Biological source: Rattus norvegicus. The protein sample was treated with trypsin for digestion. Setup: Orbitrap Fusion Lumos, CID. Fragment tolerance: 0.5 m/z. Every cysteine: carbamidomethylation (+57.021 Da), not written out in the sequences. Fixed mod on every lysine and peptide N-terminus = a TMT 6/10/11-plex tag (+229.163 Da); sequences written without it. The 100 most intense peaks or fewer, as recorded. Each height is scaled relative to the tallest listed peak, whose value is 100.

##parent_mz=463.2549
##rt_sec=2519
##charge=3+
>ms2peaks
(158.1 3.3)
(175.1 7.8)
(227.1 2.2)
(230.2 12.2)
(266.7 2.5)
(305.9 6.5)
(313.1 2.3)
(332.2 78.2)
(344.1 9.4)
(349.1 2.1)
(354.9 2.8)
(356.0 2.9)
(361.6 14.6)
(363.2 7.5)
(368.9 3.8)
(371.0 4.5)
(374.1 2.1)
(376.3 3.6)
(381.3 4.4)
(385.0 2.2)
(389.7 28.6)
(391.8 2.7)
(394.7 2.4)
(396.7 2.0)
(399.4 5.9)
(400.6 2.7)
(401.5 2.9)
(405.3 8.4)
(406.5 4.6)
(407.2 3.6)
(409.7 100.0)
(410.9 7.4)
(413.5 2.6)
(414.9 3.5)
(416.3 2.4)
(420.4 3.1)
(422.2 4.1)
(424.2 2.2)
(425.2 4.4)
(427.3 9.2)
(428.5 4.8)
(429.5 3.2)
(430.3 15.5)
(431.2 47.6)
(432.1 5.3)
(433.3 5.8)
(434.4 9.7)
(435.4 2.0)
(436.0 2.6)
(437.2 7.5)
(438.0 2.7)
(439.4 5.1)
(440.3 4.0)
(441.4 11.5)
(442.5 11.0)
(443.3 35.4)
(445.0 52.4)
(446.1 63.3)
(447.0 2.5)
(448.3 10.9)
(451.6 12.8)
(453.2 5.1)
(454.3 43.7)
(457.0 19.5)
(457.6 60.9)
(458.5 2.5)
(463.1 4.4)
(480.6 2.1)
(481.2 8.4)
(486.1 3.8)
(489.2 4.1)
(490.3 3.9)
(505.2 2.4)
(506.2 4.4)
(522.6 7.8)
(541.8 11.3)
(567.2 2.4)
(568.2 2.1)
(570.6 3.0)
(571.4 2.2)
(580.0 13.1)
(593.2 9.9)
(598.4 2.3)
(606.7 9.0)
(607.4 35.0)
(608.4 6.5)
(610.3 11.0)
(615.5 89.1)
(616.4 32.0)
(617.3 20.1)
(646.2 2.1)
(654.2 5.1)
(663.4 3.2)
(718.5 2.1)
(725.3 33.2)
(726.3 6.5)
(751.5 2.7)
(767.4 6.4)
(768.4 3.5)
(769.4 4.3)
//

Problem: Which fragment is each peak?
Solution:
175.1,y1
663.4,y3
332.2,y3^2
389.7,y4^2
454.3,y5^2
344.1,b1
481.2,b2
610.3,b3
725.3,b4
541.8,b5^2
607.4,b6^2
405.3,b6^3
593.2,b3-17
457.6,precursor-18^3
726.3,b4+i

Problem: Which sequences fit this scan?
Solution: NHEDKMR
Est. probability: 99%
Not ruled out: none

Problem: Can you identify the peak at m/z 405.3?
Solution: The signal at m/z 405.3 corresponds to b6^3, namely the first 6 residues (NHEDKM), charge 3+.